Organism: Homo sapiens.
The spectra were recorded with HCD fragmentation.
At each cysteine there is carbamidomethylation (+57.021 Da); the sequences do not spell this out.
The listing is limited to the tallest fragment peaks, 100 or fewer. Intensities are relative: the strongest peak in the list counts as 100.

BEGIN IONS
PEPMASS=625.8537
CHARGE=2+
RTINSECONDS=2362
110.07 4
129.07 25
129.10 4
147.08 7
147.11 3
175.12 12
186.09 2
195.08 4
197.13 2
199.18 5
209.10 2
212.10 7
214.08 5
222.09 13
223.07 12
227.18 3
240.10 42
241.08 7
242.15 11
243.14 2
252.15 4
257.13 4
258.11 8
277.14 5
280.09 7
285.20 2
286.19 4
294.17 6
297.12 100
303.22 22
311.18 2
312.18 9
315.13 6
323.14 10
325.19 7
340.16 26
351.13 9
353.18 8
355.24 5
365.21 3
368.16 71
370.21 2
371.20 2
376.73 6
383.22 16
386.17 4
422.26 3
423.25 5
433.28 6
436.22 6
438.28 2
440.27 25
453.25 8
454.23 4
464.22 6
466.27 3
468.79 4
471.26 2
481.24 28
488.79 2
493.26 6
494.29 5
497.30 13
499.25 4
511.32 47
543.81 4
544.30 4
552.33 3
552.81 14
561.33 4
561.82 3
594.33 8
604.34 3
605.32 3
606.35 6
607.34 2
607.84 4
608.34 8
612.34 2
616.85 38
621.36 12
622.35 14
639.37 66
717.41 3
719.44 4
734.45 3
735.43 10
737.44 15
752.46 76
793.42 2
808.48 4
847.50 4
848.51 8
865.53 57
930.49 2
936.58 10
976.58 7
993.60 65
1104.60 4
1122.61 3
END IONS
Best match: EQGALLQAHRK
P(correct): 99%
Molecular formula: C53H91N19O16
Backbone bonds with an ion: 9 of 10
Stretches of unproven order: Q7-A8
Interpreted peaks:
m/z 110.07: Imm-H
m/z 129.07: int GA
m/z 129.10: y1-H2O+
m/z 147.11: y1+
m/z 186.09: int QG
m/z 199.18: int LL-CO
m/z 209.10: int AH
m/z 227.18: int LL
m/z 240.10: b2-H2O+
m/z 241.08: b2-NH3+
m/z 242.15: int LQ
m/z 257.13: int QGA
m/z 258.11: b2+
m/z 285.20: y2-H2O+
m/z 286.19: y2-NH3+
m/z 294.17: int HR
m/z 297.12: b3-H2O+
m/z 303.22: y2+
m/z 315.13: b3+
m/z 355.24: int LLQ
m/z 368.16: b4-H2O+
m/z 370.21: int QGAL
m/z 376.73: y6++
m/z 386.17: b4+
m/z 422.26: y3-H2O+
m/z 423.25: y3-NH3+
m/z 433.28: y7++
m/z 440.27: y3+
m/z 468.79: y8++
m/z 471.26: a5+
m/z 481.24: b5-H2O+
m/z 488.79: y9-NH3++
m/z 497.30: y9++
m/z 499.25: b5+
m/z 552.81: y10-NH3++
m/z 561.33: y10++
m/z 594.33: b6-H2O+
m/z 612.34: b6+
m/z 616.85: precursor-H2O++
m/z 622.35: y5-NH3+
m/z 639.37: y5+
m/z 735.43: y6-NH3+
m/z 752.46: y6+
m/z 793.42: b8-H2O+
m/z 848.51: y7-NH3+
m/z 865.53: y7+
m/z 930.49: b9-H2O+
m/z 936.58: y8+
m/z 976.58: y9-NH3+
m/z 993.60: y9+
m/z 1104.60: b10+